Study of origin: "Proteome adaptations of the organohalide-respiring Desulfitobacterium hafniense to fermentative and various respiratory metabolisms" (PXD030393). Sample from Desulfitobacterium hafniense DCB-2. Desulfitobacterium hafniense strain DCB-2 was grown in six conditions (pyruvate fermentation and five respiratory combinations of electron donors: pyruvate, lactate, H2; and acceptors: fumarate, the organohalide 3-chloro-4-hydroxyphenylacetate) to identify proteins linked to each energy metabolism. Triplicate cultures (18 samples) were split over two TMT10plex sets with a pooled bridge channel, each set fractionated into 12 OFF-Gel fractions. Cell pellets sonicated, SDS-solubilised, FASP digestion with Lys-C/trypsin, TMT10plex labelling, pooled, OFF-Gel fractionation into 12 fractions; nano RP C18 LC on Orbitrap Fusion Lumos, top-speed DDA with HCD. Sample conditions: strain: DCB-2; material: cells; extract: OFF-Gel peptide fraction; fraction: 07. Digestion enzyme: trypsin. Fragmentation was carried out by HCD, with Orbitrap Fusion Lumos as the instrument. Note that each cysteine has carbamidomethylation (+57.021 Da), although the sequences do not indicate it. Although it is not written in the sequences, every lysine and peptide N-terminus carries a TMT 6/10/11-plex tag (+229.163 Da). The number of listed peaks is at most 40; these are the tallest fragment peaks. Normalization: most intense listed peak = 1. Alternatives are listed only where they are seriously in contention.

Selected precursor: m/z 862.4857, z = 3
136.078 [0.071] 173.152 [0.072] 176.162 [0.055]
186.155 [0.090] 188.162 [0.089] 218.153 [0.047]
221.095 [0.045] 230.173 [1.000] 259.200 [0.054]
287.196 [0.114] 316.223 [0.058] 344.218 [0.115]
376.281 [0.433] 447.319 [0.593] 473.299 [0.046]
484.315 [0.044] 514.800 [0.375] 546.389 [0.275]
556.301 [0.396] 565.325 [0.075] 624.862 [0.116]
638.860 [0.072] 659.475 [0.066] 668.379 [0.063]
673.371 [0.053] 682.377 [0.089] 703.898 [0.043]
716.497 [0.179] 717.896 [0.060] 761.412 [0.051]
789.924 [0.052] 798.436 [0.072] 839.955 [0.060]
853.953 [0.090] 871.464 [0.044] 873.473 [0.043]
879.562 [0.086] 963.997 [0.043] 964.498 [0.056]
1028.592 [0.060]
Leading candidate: GGPDKDTFSASGQYGLVAK (high)
Mods: only the fixed ones; Elemental formula: C107[13C]12H188N25[15N]3O35; Calculated monoisotopic mass: 2584.4106 Da; Share of listed intensity explained: 85%; Cleavages seen: 16 of 18; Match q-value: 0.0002; Species: Desulfitobacterium hafniense; Measured neutral mass: 2584.435 Da; Order taken from the database: P3-D4, K5-D6
Labelled peaks:
- 230.17: cleaved tag
- 447.32: y2
- 376.28: y1
- 556.30: b4
- 514.80: b6++
- 546.39: y3
- 716.50: y5
- 344.22: b2
- 287.20: b1
- 853.95: b13++
- 682.38: b9++
- 879.56: y6
- 565.33: b7++
- 638.86: b8++
- 136.08: Y immonium
- 659.48: y4
- 717.90: b10++
- 1028.59: b6
- 316.22: a2
- 964.50: b15++ iso1
- 259.20: a1
- 673.37: b9-H2O++
- 789.92: b12++
- 761.41: b11++
- 473.30: DK internal
- 221.10: YG internal
- 964.00: b15++